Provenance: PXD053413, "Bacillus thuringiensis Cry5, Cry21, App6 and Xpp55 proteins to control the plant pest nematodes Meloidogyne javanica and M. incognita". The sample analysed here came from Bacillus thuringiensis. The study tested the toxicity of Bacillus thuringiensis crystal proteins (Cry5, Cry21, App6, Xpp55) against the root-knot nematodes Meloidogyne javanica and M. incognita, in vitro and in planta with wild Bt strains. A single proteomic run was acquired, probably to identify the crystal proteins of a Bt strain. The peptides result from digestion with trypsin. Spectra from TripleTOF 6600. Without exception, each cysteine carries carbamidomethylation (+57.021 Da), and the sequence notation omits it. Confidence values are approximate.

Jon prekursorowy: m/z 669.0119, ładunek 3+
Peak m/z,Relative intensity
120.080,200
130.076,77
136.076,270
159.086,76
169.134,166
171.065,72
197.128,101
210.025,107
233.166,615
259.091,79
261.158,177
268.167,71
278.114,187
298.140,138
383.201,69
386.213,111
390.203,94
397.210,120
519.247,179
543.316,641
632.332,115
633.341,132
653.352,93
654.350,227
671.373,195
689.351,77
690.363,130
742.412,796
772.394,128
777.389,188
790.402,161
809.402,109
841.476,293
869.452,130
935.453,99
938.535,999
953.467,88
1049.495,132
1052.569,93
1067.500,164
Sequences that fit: {"FIEEIGTYNPVAQPAEVK": 0.99}
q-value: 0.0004; Taxon: Bacillus thuringiensis; Observed mass: 2004.014 Da
Fragment annotation: [(543.316, "y5"), (671.373, "y6 +Q"), (742.412, "y7 +A"), (841.476, "y8 +V"), (938.535, "y9 +P"), (1052.569, "y10 +N"), (261.158, "b2 +FI"), (390.203, "b3 +E"), (519.247, "b4 +E"), (632.332, "b5 +I"), (689.351, "b6 +G"), (790.402, "b7 +T"), (953.467, "b8 +Y"), (1067.500, "b9 +N"), (653.352, "y6-H2O"), (654.350, "y6-NH3"), (772.394, "b7-H2O"), (935.453, "b8-H2O"), (1049.495, "b9-H2O"), (233.166, "a2"), (169.134, "PV-CO internal"), (197.128, "PV internal"), (259.091, "EE internal"), (268.167, "PVA internal"), (278.114, "YN internal"), (298.140, "PAE internal"), (397.210, "PAEV internal"), (120.080, "Imm-F"), (136.076, "Imm-Y")]